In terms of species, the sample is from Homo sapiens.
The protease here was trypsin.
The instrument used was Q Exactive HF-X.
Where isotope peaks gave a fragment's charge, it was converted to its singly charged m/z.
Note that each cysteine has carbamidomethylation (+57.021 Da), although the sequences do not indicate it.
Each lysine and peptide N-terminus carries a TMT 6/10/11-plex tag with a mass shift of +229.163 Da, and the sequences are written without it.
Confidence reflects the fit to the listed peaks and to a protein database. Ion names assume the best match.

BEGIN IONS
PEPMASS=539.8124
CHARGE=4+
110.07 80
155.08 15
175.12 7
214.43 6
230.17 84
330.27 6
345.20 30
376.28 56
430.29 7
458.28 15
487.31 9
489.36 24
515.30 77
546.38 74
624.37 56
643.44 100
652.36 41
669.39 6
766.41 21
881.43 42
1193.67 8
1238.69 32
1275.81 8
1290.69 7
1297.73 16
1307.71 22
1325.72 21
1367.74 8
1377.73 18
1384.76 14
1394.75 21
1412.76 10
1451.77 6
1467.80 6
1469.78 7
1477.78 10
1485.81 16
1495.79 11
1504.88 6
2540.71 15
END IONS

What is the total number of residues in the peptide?
Residue count: 14.

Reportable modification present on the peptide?
Modifications to report: none.

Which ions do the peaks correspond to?
y(1) (376.28), y(2) (489.36), y(3) (546.38), y(4) (643.44), y(8) (1275.81), y(10) (1504.88), b(1) (345.20), b(2) (458.28), b(3) (515.30), b(4) (652.36), b(5) (766.41), b(6) (881.43), b(7) (1238.69), b(8) (1325.72), b(9) (1412.76), b(8)-H2O (1307.71), b(9)-H2O (1394.75), b(10)-H2O (1495.79), a(2) (430.29), a(3) (487.31), a(4) (624.37), a(8) (1297.73), a(9) (1384.76), int(PG) (155.08), H immonium (110.07), tag ion (230.17)

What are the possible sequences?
{"DLGHNDKSSTPGLK": "high"}

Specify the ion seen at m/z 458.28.
m/z 458.28, ion b(2), the first 2 residues (DL), charge 1+.